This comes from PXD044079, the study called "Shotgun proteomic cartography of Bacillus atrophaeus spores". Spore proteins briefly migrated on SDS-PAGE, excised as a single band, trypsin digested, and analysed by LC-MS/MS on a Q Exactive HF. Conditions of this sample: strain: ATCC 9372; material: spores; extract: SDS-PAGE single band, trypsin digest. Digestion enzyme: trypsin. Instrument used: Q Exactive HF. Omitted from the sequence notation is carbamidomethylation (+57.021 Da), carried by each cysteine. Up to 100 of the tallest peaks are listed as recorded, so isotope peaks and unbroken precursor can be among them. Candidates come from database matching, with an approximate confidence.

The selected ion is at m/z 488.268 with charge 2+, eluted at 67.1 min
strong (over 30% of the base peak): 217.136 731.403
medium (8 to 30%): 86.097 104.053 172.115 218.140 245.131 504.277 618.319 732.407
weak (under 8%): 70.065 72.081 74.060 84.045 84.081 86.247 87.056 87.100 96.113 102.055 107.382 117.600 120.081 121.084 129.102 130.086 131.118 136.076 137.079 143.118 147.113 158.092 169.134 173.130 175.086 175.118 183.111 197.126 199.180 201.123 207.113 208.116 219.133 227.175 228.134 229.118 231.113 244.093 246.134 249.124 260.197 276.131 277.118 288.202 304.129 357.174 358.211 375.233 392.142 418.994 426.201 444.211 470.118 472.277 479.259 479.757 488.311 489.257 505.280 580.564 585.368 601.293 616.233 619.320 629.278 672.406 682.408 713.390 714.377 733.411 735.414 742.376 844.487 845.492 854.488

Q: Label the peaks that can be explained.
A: y1 175.118, y2 288.202, y3 375.233, y4 504.277, y5 618.319, y6 731.403, y7 844.487, b2 245.131, b3 358.211, y1-17 158.092, y6-18 713.390, y6-17 714.377, a2 217.136, p-18(2+) 479.259, SL-28 internal 173.130, SL-18 internal 183.111, IL-28 internal 199.180, SL internal 201.123, IL internal 227.175, LN internal 228.134, NE internal 244.093, LNE internal 357.174, LNES internal 444.211, imm E-18 84.045, imm L/I 86.097, imm N 87.056, imm E 102.055, imm M 104.053, imm L/I M+1 87.100, a2 M+1 218.140, b2 M+1 246.134, p-18(2+) M+1 479.757, y4 M+1 505.280, y5 M+1 619.320, y6 M+1 732.407, y6 M+2 733.411, y7 M+1 845.492

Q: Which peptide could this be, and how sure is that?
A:
1. MILNESLR 99%

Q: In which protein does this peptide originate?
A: Bifunctional cytochrome P450/NADPH--P450 reductase (BATR1942_01195, A0ABN3Z921), residues 319 to 326.

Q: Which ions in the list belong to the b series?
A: b2 and b3.

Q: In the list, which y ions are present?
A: y1, y2, y3, y4, y5, y6 and y7.

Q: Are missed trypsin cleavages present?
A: No missed cleavages.